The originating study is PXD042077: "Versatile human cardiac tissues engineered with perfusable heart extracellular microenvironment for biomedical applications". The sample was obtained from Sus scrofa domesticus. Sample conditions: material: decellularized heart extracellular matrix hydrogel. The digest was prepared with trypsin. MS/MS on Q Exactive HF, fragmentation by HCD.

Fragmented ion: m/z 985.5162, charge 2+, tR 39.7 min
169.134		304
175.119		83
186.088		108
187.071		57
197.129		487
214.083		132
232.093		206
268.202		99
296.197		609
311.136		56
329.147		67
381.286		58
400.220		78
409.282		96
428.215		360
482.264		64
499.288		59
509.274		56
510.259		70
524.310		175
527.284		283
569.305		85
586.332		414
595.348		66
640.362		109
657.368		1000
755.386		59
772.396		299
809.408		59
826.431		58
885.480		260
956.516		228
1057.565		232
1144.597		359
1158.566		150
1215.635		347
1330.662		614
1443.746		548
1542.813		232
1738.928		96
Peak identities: y1 +R (175.119), y5 (586.332), y6 +A (657.368), y7 +D (772.396), y8 +I (885.480), y9 +A (956.516), y10 +T (1057.565), y11 +S (1144.597), y12 +A (1215.635), y13 +D (1330.662), y14 +I (1443.746), y15 +V (1542.813), y17 +PV (1738.928), b2 +[Carbamidomethyl]-SS (232.093), b3 +P (329.147), b4 +V (428.215), b5 +V (527.284), b6 +I (640.362), b8 +DA (826.431), y5-NH3 (569.305), b2-H2O (214.083), b3-H2O (311.136), b5-H2O (509.274), a4 (400.220), a5 (499.288), int(PV-CO) (169.134), int(DA) (187.071), int(PV) (197.129), int(PVV) (296.197), int(PVVI) (409.282), int(PVVID) (524.310), int(PVVIDA) (595.348)
Best match: [Carbamidomethyl]-SSPVVIDASTAIDAPSNLR (likely)
Observed mass: 1969.018 Da